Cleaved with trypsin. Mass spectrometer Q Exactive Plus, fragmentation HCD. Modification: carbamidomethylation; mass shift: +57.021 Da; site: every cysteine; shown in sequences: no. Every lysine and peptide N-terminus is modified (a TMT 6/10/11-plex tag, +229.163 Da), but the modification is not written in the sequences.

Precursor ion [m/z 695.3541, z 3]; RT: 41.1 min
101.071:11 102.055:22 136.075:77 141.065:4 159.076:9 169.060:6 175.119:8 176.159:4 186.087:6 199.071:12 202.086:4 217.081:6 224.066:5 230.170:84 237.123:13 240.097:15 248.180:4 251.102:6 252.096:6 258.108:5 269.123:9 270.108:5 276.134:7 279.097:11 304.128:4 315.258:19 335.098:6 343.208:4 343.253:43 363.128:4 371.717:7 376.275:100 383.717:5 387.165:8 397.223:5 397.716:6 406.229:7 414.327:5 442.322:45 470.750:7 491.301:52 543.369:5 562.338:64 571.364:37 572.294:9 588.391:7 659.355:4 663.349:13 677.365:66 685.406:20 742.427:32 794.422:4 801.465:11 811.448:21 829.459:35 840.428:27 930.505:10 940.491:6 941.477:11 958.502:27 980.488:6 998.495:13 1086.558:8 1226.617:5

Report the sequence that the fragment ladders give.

The precursor is at m/z 695.3541, its charge is 3+, and its neutral mass is 2083.040 Da.

y series | from C-terminus | start H2O + H+ (19.018):
y1 376.275: +357.257 = K(+229.16)
y2 491.301: +115.026 = D
y3 562.338: +71.037 = A
y4 677.365: +115.027 = D
y5 840.428: +163.063 = Y
y6 941.477: +101.049 = T
y7 998.495: +57.018 = G
Gap from the last y ion to MH+: 1085.55 = an open gap

From a start of one proton (1.007), the b ions read from the N-terminal end:
b1 343.253: +342.246 = L/I with the terminal +229.16
b2 442.322: +99.069 = V
b3 571.364: +129.042 = E
b4 685.406: +114.042 = N
b5 742.427: +57.021 = G
b6 829.459: +87.032 = S
b7 958.502: +129.043 = E
b8 1086.558: +128.056 = Q

Result: IVENGSEQGTYDADK, 2083.048 Da (calculated). These steps cannot tell L from I.

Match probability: 99%
Peaks accounted for: 101.071 (immonium Q), 102.055 (immonium E), 136.075 (immonium Y), 141.065 (int GT-H2O), 159.076 (int GT), 186.087 (int QG), 199.071 (int SE-H2O), 217.081 (int SE), 230.170 (cleaved tag), 240.097 (int EQ-H2O), 251.102 (int YD-CO), 258.108 (int EQ), 279.097 (int YD), 315.258 (a1), 343.253 (b1), 376.275 (y1), 414.327 (a2), 442.322 (b2), 491.301 (y2), 543.369 (a3), 562.338 (y3), 571.364 (b3), 659.355 (y4-H2O), 677.365 (y4), 685.406 (b4), 742.427 (b5), 801.465 (a6), 811.448 (b6-H2O), 829.459 (b6), 840.428 (y5), 930.505 (a7), 940.491 (b7-H2O), 941.477 (y6), 958.502 (b7), 980.488 (y7-H2O), 998.495 (y7), 1086.558 (b8), 1226.617 (b10-H2O)